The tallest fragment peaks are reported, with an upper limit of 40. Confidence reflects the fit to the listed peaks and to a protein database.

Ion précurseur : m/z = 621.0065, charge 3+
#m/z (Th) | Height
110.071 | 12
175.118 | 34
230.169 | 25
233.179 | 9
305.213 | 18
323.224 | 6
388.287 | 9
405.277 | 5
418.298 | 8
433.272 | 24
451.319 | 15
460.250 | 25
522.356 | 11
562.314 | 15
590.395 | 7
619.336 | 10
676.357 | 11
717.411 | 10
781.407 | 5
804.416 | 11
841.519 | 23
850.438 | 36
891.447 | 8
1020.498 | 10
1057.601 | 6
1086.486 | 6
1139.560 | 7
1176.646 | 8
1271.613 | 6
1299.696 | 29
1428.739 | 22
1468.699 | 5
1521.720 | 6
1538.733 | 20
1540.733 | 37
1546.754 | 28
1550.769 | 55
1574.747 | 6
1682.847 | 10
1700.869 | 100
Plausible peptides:
- (tmtpro)-QEGGQSESFK(tmtpro)R (confidence 99%)
Elemental formula: C67[13C]14H131N19[15N]4O26
Explained intensity: 33%
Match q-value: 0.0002
From protein: Probable ATP-dependent RNA helicase DDX46 (Ddx46, Q569Z5)
Location: 922-932
Species: Mus musculus
Precursor neutral mass: 1859.998 Da
Order not shown by the fragments: S8-K10
Ions assigned:
175.118 y1
1299.696 y9
433.272 b1
841.519 y4
1428.739 y10
305.213 whole tag
562.314 b2
804.416 b5
676.357 b4
619.336 b3
1020.498 b7
891.447 b6
590.395 y2-17
1057.601 y6
405.277 a1

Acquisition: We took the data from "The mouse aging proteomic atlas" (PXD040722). Sample source (organism): Mus musculus. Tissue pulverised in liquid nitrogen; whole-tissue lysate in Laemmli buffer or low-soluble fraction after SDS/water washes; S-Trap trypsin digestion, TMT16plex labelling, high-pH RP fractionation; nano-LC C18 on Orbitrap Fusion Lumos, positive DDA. Recorded for this sample: strain: C57BL/6J; genotype: wild type; mixed in run: ages 6, 15, 24 and 30 months. The digest was prepared with trypsin. Which instrument? Orbitrap Fusion Lumos.